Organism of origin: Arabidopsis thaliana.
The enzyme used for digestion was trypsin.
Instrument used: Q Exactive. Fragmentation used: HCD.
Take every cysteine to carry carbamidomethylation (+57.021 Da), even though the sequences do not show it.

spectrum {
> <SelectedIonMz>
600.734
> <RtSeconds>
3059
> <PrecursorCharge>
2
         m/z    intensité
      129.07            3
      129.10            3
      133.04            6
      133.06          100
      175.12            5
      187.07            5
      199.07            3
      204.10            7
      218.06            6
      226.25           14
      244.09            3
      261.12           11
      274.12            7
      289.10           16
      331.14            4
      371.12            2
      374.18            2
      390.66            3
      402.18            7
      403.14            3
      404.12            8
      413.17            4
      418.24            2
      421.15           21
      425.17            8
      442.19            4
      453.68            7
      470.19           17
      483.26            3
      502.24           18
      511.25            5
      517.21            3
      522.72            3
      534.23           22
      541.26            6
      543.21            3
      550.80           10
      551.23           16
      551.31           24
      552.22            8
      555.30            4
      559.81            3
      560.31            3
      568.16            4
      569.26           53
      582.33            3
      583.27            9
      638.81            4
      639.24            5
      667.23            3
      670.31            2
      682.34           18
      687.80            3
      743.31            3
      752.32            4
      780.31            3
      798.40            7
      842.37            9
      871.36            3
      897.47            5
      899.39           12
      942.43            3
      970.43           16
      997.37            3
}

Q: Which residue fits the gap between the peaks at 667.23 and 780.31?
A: Between the peaks lies a gap of 113.08, matching leucine or isoleucine (L/I), for which the residue mass is 113.08.

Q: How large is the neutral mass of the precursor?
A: The m/z less the proton mass (1.00728), all multiplied by 2, is 1199.453 Da.

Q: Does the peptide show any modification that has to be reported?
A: Yes, the peptide is modified: phosphorylation on S3.

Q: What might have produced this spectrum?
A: VDS[Phospho]EGVLCGAN
Conf.: high
Competing matches: n/a

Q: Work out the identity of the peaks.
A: int GA = 129.07, imm. C(cam) = 133.04, y1 = 133.06, y2-NH3 = 187.07, y2 = 204.10, int CG = 218.06, y3-NH3 = 244.09, y3 = 261.12, int LC = 274.12, int CGA = 289.10, int LCG = 331.14, int LCGA = 402.18, y4-H2O = 403.14, y4-NH3 = 404.12, b4-H3PO4 = 413.17, y4 = 421.15, b5-H3PO4 = 470.19, y5-NH3 = 517.21, y5 = 534.23, b5 = 568.16, b6-H3PO4 = 569.26, a6 = 639.24, b6 = 667.23, b7-H3PO4 = 682.34, a7 = 752.32, b7 = 780.31, b8-H3PO4 = 842.37, b9-H3PO4 = 899.39, b10-H3PO4 = 970.43, b9 = 997.37

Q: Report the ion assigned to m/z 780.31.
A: The signal at m/z 780.31 corresponds to b7, namely the first 7 residues (VDSEGVL), charge 1+.

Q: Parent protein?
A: Uncharacterized protein AT4g27450 (F27G19.50, Q9SZS0), residues 233 to 243 (not unique: other genes encoding it, 1).